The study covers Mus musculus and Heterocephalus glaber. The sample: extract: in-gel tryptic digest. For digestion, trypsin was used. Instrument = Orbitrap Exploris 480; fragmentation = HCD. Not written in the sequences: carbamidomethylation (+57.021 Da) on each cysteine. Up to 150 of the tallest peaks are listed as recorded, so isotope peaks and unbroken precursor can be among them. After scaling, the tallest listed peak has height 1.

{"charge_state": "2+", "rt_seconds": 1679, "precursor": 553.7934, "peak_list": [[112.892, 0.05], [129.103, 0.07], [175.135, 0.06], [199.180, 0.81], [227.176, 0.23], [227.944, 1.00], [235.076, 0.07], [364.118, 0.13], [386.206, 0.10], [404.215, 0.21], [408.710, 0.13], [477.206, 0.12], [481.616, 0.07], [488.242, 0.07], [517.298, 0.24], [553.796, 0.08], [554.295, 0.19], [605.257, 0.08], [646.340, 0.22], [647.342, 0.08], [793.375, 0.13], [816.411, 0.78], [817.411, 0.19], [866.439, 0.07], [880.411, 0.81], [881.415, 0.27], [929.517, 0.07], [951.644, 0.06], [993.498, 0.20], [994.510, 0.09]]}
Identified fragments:
mz,ion
199.180,a2
880.411,y7
816.411,y7-CH4SO
881.415,y7 isotope
517.298,y4
227.176,b2
646.340,y5
404.215,y3
993.498,y8
817.411,y7-CH4SO isotope
364.118,internal SM(ox)E
793.375,y6
386.206,y3-H2O
553.796,precursor++
647.342,y5 isotope
488.242,y8-H2O++
129.103,y1-H2O
235.076,internal SM(ox)
Proposed peptide: LLSM(ox)ELQEK - secure
Modified residues: oxidation on M4; Elemental formula: C47H83N11O17S; Calculated mass: 1105.5689 Da; Cleavages seen: 6 of 8; Source protein: Canopy-like protein 4 (Cnpy4, G5AN18); Organism: Heterocephalus glaber; Measured neutral mass: 1105.572 Da; Order not fixed by the main ion series: Q7-K9